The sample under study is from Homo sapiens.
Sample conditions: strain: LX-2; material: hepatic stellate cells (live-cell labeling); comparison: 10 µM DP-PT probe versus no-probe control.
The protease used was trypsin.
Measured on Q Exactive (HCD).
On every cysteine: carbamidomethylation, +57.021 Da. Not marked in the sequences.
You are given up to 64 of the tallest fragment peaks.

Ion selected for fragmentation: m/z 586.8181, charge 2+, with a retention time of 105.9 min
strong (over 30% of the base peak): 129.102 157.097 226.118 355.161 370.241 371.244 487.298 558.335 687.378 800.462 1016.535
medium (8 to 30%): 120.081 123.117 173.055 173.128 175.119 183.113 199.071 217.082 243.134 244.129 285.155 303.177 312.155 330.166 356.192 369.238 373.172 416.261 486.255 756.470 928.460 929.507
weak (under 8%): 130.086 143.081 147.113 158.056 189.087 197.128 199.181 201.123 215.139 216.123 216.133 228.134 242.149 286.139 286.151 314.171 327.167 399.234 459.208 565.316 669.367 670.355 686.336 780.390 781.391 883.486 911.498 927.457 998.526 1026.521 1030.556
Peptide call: (+43.01)-LSELEAALQR (probable, 90%)
Mods: carbamylation on the N-terminus
Calculated mass: 1171.6197 Da
Error: +1.7 ppm
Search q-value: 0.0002
Precursor neutral mass: 1171.622 Da
Ions assigned:
- a1, 129.102
- internal-AA, 143.081
- b1, 157.097
- y1, 175.119
- internal-SE-28, 189.087
- internal-SE-18, 199.071
- internal-EL-28, 215.139
- a2, 216.133
- internal-SE, 217.082
- b2-18, 226.118
- internal-LQ, 242.149
- internal-EL, 243.134
- b2, 244.129
- y2-17, 286.151
- y2, 303.177
- internal-SEL-18, 312.155
- internal-LEA, 314.171
- internal-SEL, 330.166
- b3-18, 355.161
- b3, 373.172
- y3-17, 399.234
- y3, 416.261
- internal-SELE, 459.208
- b4, 486.255
- y4, 487.298
- y5, 558.335
- y6-18, 669.367
- y6-17, 670.355
- b6, 686.336
- y6, 687.378
- y7, 800.462
- y8-18, 911.498
- y8, 929.507
- y9, 1016.535